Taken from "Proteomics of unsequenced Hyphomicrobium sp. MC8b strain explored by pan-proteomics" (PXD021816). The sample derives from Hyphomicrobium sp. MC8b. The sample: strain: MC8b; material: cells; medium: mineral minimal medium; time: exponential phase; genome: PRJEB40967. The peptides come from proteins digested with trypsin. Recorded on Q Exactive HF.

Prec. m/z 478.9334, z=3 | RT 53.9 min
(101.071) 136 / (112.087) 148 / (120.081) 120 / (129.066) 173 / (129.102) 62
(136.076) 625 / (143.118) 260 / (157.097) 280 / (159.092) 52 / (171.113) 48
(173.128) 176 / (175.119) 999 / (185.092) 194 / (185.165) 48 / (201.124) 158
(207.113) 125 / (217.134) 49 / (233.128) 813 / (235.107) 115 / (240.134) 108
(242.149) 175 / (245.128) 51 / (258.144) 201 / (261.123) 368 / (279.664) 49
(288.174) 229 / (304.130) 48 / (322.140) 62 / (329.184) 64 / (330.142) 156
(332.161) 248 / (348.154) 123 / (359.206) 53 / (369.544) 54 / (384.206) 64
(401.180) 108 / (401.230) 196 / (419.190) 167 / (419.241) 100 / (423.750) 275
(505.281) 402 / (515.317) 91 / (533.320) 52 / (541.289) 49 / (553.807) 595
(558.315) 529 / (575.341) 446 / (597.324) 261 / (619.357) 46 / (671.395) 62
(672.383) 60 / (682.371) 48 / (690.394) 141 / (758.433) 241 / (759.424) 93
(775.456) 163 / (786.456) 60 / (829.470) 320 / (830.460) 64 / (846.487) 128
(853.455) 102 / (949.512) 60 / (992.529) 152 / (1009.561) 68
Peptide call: AGLSPYASIPFRR
Confidence: 99%
Elemental formula: C66H103N19O17; Mass error: +0.3 ppm; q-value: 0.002; Protein match: Vitamin B12-dependent ribonucleotide reductase (SAMN04488557_1937, A0A1I7NFM8); Position in protein: 10-22; Measured neutral mass: 1433.778 Da
Explained peaks:
(101.071) 136 = a2 / (112.087) 148 = imm(R-NH3) / (120.081) 120 = imm(F) / (129.066) 173 = b2 / (129.102) 62 = none
(136.076) 625 = imm(Y) / (143.118) 260 = internal GL-CO / (157.097) 280 = internal SP-CO / (159.092) 52 = none / (171.113) 48 = internal GL
(173.128) 176 = internal LS-CO / (175.119) 999 = y1 / (185.092) 194 = internal SP / (185.165) 48 = none / (201.124) 158 = internal LS
(207.113) 125 = internal YA-CO / (217.134) 49 = internal PF-CO / (233.128) 813 = internal PY-CO / (235.107) 115 = internal YA / (240.134) 108 = internal GLS-H2O
(242.149) 175 = b3 / (245.128) 51 = internal PF / (258.144) 201 = internal GLS / (261.123) 368 = internal PY / (279.664) 49 = y4-NH3^2
(288.174) 229 = y4^2 / (304.130) 48 = internal YAS-H2O / (322.140) 62 = internal YAS / (329.184) 64 = b4 / (330.142) 156 = internal SPY-H2O
(332.161) 248 = internal PYA / (348.154) 123 = internal SPY / (359.206) 53 = none / (369.544) 54 = none / (384.206) 64 = none
(401.180) 108 = none / (401.230) 196 = internal PFR / (419.190) 167 = internal SPYA / (419.241) 100 = none / (423.750) 275 = y7^2
(505.281) 402 = y8^2 / (515.317) 91 = none / (533.320) 52 = none / (541.289) 49 = none / (553.807) 595 = y9^2
(558.315) 529 = y4-NH3 / (575.341) 446 = y4 / (597.324) 261 = y10^2 / (619.357) 46 = none / (671.395) 62 = y5-NH3
(672.383) 60 = none / (682.371) 48 = y12^2 / (690.394) 141 = none / (758.433) 241 = y6-NH3 / (759.424) 93 = none
(775.456) 163 = y6 / (786.456) 60 = none / (829.470) 320 = y7-NH3 / (830.460) 64 = none / (846.487) 128 = y7
(853.455) 102 = none / (949.512) 60 = none / (992.529) 152 = y8-NH3 / (1009.561) 68 = y8